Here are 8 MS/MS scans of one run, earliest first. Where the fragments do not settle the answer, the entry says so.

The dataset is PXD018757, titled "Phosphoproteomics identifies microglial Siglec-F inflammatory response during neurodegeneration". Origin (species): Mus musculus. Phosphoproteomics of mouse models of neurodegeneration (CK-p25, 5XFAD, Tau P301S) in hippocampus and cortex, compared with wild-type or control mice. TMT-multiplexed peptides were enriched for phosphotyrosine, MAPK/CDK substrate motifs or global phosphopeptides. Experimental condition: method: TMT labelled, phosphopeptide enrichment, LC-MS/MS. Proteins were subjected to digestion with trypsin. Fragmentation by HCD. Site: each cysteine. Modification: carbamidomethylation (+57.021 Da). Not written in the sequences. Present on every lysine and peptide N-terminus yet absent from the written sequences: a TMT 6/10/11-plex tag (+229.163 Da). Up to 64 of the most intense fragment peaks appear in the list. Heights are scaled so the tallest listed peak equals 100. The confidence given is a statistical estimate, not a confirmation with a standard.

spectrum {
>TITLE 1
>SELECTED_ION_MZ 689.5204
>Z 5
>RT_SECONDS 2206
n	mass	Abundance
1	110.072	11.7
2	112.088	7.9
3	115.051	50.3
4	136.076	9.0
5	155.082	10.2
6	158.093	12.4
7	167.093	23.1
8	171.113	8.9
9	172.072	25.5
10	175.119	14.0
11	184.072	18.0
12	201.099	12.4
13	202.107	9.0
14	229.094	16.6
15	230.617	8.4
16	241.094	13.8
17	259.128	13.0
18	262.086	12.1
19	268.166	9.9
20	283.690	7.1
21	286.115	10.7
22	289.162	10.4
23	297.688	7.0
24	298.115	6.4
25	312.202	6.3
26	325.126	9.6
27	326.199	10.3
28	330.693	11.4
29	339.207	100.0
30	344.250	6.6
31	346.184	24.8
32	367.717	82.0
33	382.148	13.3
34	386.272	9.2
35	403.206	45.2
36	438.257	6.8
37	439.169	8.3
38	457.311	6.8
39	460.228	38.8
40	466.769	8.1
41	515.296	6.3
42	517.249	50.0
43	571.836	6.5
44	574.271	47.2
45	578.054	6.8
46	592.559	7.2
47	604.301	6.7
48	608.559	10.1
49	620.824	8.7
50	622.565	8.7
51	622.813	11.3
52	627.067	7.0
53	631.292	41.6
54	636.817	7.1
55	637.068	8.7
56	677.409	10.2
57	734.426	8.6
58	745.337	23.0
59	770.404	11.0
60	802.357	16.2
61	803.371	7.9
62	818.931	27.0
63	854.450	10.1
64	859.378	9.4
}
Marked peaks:
* 175.12 = y1+ +R
* 289.16 = y3+ +GG
* 346.18 = y4+ +G
* 403.21 = y5+ +G
* 202.11 = y5++
* 460.23 = y6+ +G
* 230.62 = y6++
* 517.25 = y7+ +G
* 259.13 = y7++
* 574.27 = y8+ +G
* 631.29 = y9+ +G
* 745.34 = y11+ +GG
* 802.36 = y12+ +G
* 859.38 = y13+ +G
* 386.27 = b1+ +R
* 457.31 = b2+ +A
* 297.69 = b3++ +H
* 620.82 = b9++
* 158.09 = y1-NH3+
* 677.41 = b4-H3PO4+
* 339.21 = b4-H3PO4++
* 438.26 = b6-H3PO4++
* 515.30 = b8-H3PO4++
* 571.84 = b9-H3PO4++
* 115.05 = internal-GG
* 155.08 = internal-PG
* 171.11 = internal-GI
* 172.07 = internal-GGG
* 229.09 = internal-GGGG
* 268.17 = internal-PGI
* 110.07 = immonium H
* 112.09 = immonium R-NH3
* 136.08 = immonium Y
Assignment: RAHT[Phospho]PTPGIYM[Oxidation]GRPTHSGGGGGGGGGGGGGGGGGGGR
Confidence in the match: very likely, 95%
Mass error: +0.2 ppm; Protein match: Transformer-2 protein homolog alpha (Tra2a, Q6PFR5); Protein positions: 197-233

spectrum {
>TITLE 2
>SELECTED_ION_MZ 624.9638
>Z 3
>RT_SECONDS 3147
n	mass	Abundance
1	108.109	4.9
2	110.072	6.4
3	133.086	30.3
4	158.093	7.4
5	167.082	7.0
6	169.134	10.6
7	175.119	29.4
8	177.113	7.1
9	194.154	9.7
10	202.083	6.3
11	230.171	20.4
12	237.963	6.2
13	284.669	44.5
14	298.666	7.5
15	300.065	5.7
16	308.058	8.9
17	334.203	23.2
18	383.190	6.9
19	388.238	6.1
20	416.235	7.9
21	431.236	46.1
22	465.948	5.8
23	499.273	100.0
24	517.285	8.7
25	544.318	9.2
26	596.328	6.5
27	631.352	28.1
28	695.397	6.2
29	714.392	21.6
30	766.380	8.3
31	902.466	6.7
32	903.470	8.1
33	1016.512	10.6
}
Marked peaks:
* 175.12 = y1+ +R
* 431.24 = y4+ +GQA
* 544.32 = y5+ +I
* 631.35 = y6+ +S
* 416.24 = b2+ +GE
* 158.09 = y1-NH3+
* 714.39 = y7-CH4SO+
* 902.47 = y9-CH4SO+
* 1016.51 = y10-CH4SO+
* 499.27 = b3-H3PO4+
* 596.33 = b4-H3PO4+
* 695.40 = b5-H3PO4+
* 388.24 = a2+
* 202.08 = internal-NS
* 230.17 = intact tag
Assignment: GET[Phospho]PVNSTM[Oxidation]SIGQAR
Confidence in the match: very likely, 90%
Mass error: +2.4 ppm; Protein match: Guanine nucleotide-binding protein G(I)/G(S)/G(O) subunit gamma-3 (Gng3, P63216); Protein positions: 3-17

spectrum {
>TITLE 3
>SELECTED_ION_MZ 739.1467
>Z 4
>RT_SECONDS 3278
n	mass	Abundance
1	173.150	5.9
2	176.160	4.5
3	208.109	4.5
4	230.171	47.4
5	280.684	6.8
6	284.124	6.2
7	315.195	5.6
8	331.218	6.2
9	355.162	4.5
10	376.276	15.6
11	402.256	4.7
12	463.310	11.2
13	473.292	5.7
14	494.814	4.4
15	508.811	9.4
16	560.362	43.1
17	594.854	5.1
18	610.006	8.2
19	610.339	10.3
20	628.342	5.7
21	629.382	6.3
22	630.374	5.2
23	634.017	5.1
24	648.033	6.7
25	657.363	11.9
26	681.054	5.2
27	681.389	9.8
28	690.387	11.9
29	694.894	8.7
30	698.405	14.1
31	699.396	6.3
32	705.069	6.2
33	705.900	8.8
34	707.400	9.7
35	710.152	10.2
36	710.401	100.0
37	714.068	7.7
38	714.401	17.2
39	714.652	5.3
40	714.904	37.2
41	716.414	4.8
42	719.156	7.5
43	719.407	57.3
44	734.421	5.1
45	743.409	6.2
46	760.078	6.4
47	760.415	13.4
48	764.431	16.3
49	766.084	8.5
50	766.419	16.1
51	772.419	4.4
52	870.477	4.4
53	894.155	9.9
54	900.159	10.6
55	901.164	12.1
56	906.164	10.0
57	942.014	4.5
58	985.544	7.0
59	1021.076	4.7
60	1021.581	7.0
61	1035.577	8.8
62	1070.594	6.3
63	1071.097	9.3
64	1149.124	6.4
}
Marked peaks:
* 376.28 = y1+ +K
* 463.31 = y2+ +S
* 560.36 = y3+ +P
* 280.68 = y3++
* 331.22 = b1+ +T
* 402.26 = b2+ +A
* 473.29 = b3+ +A
* 508.81 = b6++ +KGE
* 594.85 = b8++ +AT
* 630.37 = b9++ +A
* 694.89 = b10++ +E
* 610.01 = b14+++
* 985.54 = b16++ +AA
* 657.36 = b16+++
* 690.39 = b17+++ +V
* 1070.59 = b18++ +A
* 714.07 = b18+++
* 629.38 = y4-H3PO4+
* 315.20 = y4-H3PO4++
* 716.41 = y5-H3PO4+
* 764.43 = b11-NH3++
* 714.65 = prec-H3PO4++++
* 284.12 = internal-PGE
* 355.16 = internal-PGEA
* 230.17 = intact tag
* 610.34 = b14+++ isotope
* 714.40 = b18+++ isotope
* 1071.10 = b18++ isotope
Assignment: TAAKGEATAERPGEAAVASS[Phospho]PSK
Confidence in the match: very likely, 95%
Mass error: +1.7 ppm; Protein match: Myristoylated alanine-rich C-kinase substrate (Marcks, P26645); Protein positions: 8-30

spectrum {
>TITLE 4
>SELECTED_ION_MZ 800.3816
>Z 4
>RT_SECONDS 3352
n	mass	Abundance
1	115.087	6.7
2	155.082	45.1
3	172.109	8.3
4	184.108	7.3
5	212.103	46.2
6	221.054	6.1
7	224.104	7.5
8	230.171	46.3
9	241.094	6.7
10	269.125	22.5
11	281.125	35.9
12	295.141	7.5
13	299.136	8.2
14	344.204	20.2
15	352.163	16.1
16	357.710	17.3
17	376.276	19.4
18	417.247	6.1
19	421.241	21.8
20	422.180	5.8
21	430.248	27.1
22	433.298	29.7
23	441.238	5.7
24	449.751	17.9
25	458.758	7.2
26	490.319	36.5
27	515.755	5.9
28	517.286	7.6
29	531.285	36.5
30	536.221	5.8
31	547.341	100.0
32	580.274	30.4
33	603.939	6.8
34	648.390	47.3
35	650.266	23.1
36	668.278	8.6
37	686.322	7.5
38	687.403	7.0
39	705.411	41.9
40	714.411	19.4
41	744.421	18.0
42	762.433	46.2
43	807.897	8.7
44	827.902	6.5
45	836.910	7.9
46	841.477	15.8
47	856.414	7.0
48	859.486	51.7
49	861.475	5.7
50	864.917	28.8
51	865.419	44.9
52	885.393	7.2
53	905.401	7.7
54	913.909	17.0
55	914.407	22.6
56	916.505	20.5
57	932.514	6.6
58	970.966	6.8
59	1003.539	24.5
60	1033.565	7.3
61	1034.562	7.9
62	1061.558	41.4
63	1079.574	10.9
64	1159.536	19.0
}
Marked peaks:
* 376.28 = y1+ +K
* 433.30 = y2+ +G
* 490.32 = y3+ +G
* 547.34 = y4+ +G
* 648.39 = y5+ +T
* 705.41 = y6+ +G
* 762.43 = y7+ +G
* 859.49 = y8+ +P
* 430.25 = y8++
* 916.51 = y9+ +G
* 458.76 = y9++
* 1003.54 = y10+ +S
* 515.76 = b7++
* 1159.54 = b8+ +E
* 580.27 = b8++
* 885.39 = b18++
* 913.91 = b19++ +G
* 687.40 = y6-H2O+
* 344.20 = y6-H2O++
* 744.42 = y7-H2O+
* 841.48 = y8-H2O+
* 421.24 = y8-H2O++
* 449.75 = y9-H2O++
* 714.41 = b5-H3PO4+
* 357.71 = b5-H3PO4++
* 861.48 = b6-H3PO4+
* 932.51 = b7-H3PO4+
* 1061.56 = b8-H3PO4+
* 531.29 = b8-H3PO4++
* 807.90 = b17-H3PO4++
* 864.92 = b19-H3PO4++
* 905.40 = b19-NH3++
* 155.08 = internal-PG
* 212.10 = internal-PGG
* 269.13 = internal-PGGG
* 299.14 = internal-PGGS
* 230.17 = intact tag
* 865.42 = b19-H3PO4++ isotope
* 914.41 = b19++ isotope
Assignment: ARTSS[Phospho]FAEPGGGGGGGGGGPGGSASGPGGTGGGK
Confidence in the match: toss-up, 45%
Other possibilities: ARTS[Phospho]SFAEPGGGGGGGGGGPGGSASGPGGTGGGK, toss-up, 40%; ART[Phospho]SSFAEPGGGGGGGGGGPGGSASGPGGTGGGK, long shot, 15%
Same sequence; the site is what is uncertain.
Protein match: Glycogen synthase kinase-3 alpha (Gsk3a, Q2NL51); Protein positions: 17-50

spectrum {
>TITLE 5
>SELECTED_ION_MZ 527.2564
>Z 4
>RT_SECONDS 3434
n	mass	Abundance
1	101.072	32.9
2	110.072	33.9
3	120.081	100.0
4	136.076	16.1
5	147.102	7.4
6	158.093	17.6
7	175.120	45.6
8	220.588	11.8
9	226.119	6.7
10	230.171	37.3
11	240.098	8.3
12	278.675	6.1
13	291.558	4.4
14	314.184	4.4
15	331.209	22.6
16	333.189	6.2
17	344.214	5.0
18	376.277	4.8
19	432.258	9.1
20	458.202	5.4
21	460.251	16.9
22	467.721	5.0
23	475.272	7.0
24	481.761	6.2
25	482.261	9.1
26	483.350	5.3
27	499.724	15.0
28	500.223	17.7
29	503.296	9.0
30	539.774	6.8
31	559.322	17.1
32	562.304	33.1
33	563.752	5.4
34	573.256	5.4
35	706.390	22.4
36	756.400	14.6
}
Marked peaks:
* 175.12 = y1+ +R
* 331.21 = y3+ +GV
* 460.25 = y4+ +E
* 559.32 = y5+ +V
* 706.39 = y6+ +F
* 481.76 = y8++ +QQ
* 458.20 = b6++
* 158.09 = y1-NH3+
* 314.18 = y3-NH3+
* 278.68 = b3-H3PO4++
* 499.72 = b7-H2O++
* 563.75 = b8-H2O++
* 101.07 = immonium Q
* 120.08 = immonium F
* 230.17 = intact tag
* 500.22 = b7-H2O++ isotope
Assignment: RTS[Phospho]M[Oxidation]GGTQQQFVEGVR
Confidence in the match: toss-up, 60%
Other possibilities: RT[Phospho]SM[Oxidation]GGTQQQFVEGVR, long shot, 35%
Same sequence; the site is what is uncertain.
Protein match: Catenin beta-1 (Ctnnb1, Q02248); Protein positions: 550-565

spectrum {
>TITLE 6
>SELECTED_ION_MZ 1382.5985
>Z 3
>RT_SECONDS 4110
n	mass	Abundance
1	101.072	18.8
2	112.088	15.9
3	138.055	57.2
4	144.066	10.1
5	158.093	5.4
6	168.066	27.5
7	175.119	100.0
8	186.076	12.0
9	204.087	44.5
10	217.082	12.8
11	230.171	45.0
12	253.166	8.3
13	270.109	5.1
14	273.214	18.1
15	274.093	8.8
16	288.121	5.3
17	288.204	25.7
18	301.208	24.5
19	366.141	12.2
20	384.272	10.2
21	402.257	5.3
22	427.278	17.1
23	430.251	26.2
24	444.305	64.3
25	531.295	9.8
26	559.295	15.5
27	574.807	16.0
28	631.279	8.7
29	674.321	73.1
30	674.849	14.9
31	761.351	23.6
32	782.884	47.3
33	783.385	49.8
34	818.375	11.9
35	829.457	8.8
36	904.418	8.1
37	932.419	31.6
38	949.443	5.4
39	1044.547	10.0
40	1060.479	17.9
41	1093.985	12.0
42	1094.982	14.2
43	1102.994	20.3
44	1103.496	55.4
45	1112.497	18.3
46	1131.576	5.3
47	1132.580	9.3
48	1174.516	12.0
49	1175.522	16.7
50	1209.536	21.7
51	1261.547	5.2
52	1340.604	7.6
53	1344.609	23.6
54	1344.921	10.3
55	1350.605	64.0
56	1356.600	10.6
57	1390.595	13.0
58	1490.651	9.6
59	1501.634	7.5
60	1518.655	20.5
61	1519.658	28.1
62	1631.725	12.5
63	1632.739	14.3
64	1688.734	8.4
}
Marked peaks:
* 175.12 = y1+ +R
* 444.31 = y3+ +LR
* 531.30 = y9++
* 574.81 = y10++ +S
* 674.85 = y12++ +AE
* 782.88 = y14++ +SE
* 301.21 = b1+ +A
* 430.25 = b2+ +E
* 559.30 = b3+ +E
* 674.32 = b4+ +D
* 761.35 = b5+ +S
* 818.38 = b6+ +G
* 932.42 = b7+ +N
* 1060.48 = b8+ +Q
* 1174.52 = b9+ +N
* 1261.55 = b10+ +S
* 1390.60 = b11+ +E
* 1518.66 = b12+ +Q
* 1631.73 = b13+ +I
* 158.09 = y1-NH3+
* 427.28 = y3-NH3+
* 829.46 = y7-NH3+
* 1044.55 = y9-NH3+
* 1131.58 = y10-NH3+
* 1102.99 = y24-H3PO4++
* 1501.63 = b12-NH3+
* 273.21 = a1+
* 402.26 = a2+
* 904.42 = a7+
* 1490.65 = a12+
* 217.08 = internal-SE
* 270.11 = internal-PDG
* 288.12 = internal-SEA
* 101.07 = immonium Q
* 112.09 = immonium R-NH3
* 230.17 = intact tag
* 783.39 = y14++ isotope
* 1175.52 = b9+ isotope
* 1519.66 = b12+ isotope
* 1632.74 = b13+ isotope
Assignment: AEEDSGNQNSEQIPDGGGGGGGGS[Phospho]DSEAESSQSSLDLRR
Confidence in the match: very likely, 95%
Mass error: +5.0 ppm; Protein match: E3 ubiquitin-protein ligase HECW1 (Hecw1, Q8K4P8); Protein positions: 894-932

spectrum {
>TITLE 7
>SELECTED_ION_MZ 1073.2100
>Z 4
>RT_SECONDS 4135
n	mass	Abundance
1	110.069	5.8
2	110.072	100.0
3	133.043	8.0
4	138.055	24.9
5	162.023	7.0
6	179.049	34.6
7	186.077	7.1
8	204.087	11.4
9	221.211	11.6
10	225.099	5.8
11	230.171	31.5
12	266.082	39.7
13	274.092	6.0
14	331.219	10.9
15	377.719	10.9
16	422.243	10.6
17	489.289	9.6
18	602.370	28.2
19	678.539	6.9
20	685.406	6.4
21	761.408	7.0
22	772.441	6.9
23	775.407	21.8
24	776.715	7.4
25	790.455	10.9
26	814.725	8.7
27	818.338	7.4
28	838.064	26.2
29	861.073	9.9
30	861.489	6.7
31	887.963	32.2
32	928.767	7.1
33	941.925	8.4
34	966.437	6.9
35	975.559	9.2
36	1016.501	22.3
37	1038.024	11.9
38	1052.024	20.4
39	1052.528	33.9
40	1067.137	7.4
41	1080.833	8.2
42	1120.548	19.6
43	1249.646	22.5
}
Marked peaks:
* 179.05 = y1+ +C
* 266.08 = y2+ +S
* 331.22 = b1+ +T
* 489.29 = b3+ +AS
* 602.37 = b4+ +L
* 790.46 = b6+ +TS
* 861.49 = b7+ +A
* 1249.65 = b11+
* 775.41 = b14++ +GSR
* 887.96 = b16++ +PQ
* 1016.50 = b18++ +PC
* 1052.02 = b19++ +A
* 1120.55 = b20++ +H
* 814.73 = b22+++ +SD
* 685.41 = b5-H2O+
* 772.44 = b6-H2O+
* 225.10 = internal-HS
* 110.07 = immonium H
* 133.04 = immonium C(cam)
* 230.17 = intact tag
* 1052.53 = b19++ isotope
Assignment: TASLTSASSVDGSRPQPCAHSDS[Phospho]SEGM[Oxidation]GQVNHTMEVSC
Confidence in the match: long shot, 25%
Other possibilities: TASLTSASSVDGSRPQPCAHSDSS[Phospho]EGM[Oxidation]GQVNHTMEVSC, long shot, 25%; TASLTSASSVDGSRPQPCAHS[Phospho]DSSEGM[Oxidation]GQVNHTMEVSC, long shot, 15%; TASLTSASSVDGSRPQPCAHSDSSEGM[Oxidation]GQVNHT[Phospho]MEVSC, long shot, 15%
Same sequence; the site is what is uncertain.

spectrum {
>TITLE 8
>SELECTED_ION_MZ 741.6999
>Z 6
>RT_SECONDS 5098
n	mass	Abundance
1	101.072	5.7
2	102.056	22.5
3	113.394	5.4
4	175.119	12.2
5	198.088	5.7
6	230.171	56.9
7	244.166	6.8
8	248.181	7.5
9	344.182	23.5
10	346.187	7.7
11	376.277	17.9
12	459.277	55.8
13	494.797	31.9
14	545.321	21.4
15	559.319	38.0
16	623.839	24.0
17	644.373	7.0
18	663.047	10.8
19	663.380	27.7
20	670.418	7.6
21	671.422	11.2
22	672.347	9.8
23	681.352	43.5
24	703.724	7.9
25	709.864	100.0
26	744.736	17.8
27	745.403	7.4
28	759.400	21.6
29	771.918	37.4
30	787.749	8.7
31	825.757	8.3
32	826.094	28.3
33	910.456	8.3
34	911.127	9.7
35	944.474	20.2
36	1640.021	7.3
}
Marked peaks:
* 175.12 = y1+ +R
* 644.37 = y5+
* 759.40 = y6+ +D
* 771.92 = y11++
* 663.05 = y13+++ +SK
* 825.76 = y17+++
* 459.28 = b4++
* 494.80 = b5++ +A
* 559.32 = b6++ +E
* 623.84 = b7++ +E
* 681.35 = b8++ +D
* 709.86 = b9++ +G
* 672.35 = b8-H2O++
* 101.07 = immonium Q
* 102.06 = immonium E
* 230.17 = intact tag
Assignment: QKSDAEEDGVTGS[Phospho]QDEEDSKPKAEEDEILNR
Confidence in the match: toss-up, 40%
Other possibilities: QKSDAEEDGVTGSQDEEDS[Phospho]KPKAEEDEILNR, long shot, 30%; QKSDAEEDGVT[Phospho]GSQDEEDSKPKAEEDEILNR, long shot, 20%
Same sequence; the site is what is uncertain.
Protein match: Calnexin (Canx, P35564); Protein positions: 551-581